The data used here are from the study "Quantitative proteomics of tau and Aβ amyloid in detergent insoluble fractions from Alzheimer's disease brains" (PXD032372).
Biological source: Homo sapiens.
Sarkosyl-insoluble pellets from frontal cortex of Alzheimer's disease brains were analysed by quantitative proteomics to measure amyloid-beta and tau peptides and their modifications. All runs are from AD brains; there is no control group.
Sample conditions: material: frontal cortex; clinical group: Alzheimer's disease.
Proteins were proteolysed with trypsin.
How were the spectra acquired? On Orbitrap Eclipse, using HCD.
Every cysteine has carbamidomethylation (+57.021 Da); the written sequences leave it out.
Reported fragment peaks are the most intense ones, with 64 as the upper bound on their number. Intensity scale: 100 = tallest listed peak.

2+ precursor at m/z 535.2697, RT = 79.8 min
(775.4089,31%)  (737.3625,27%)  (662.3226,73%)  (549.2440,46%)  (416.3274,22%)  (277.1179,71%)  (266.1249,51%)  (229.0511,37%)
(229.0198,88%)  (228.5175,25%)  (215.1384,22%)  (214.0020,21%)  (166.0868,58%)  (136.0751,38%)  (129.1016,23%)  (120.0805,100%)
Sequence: HQPADLLEF
How sure: very strong, 99%
Close rivals: none close
Modifications: none
Elemental formula: C49H72N12O15
Calculated mass: 1068.5240 Da
Precursor mass error: +0.8 ppm
Bonds covered: 5 of 8
Precursor neutral mass: 1068.525 Da
Cleavage: one end was not made by the enzyme
Stretches of unproven order: H1-Q2, P3-D5
Ions assigned:
mz,ion
120.0805,F immonium
166.0868,y1
266.1249,b2
277.1179,y2-H2O
549.2440,b5
662.3226,b6
775.4089,b7